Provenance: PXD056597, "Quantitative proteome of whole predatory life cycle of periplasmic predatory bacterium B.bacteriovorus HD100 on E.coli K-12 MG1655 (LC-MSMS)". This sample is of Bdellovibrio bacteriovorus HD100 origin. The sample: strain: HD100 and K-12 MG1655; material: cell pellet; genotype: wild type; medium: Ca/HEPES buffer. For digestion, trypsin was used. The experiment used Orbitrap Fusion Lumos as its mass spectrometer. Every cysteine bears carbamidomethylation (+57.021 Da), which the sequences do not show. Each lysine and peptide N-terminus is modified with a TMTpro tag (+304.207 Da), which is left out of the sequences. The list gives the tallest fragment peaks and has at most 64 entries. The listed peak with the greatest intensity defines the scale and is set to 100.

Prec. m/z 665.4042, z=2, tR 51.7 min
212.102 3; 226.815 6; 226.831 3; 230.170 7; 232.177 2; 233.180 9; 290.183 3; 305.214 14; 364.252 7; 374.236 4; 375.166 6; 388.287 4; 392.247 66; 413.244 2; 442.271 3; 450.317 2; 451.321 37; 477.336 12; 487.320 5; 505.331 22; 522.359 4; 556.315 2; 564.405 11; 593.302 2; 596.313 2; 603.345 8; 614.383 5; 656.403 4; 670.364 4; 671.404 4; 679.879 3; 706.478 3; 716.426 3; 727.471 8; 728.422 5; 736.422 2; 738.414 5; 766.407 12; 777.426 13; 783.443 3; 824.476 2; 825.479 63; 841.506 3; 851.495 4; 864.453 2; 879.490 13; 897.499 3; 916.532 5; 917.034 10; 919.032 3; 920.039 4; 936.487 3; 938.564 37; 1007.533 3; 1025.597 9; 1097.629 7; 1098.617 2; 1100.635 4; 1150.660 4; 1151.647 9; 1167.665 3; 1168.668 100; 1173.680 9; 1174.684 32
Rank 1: SIPGGYK
P(correct): 99%
Modifications: only the fixed ones; Precursor mass error: -0.8 ppm; Matched intensity: 48%; Taxon: Bdellovibrio bacteriovorus; Precursor neutral mass: 1328.794 Da; Residues the ladder does not order: none
Peak identities:
internal PGG	212.102
tag ion	305.214
a(1)	364.252
internal PGGY	375.166
b(1)	392.247
y(5)++	413.244
y(1)	451.321
a(2)	477.336
b(2)-H2O	487.320
b(2)	505.331
y(2)	614.383
prec-H2O++	656.403
y(3)	671.404
b(5)	716.426
y(4)	728.422
y(5)	825.479
a(6)	851.495
b(6)	879.490
y(6)	938.564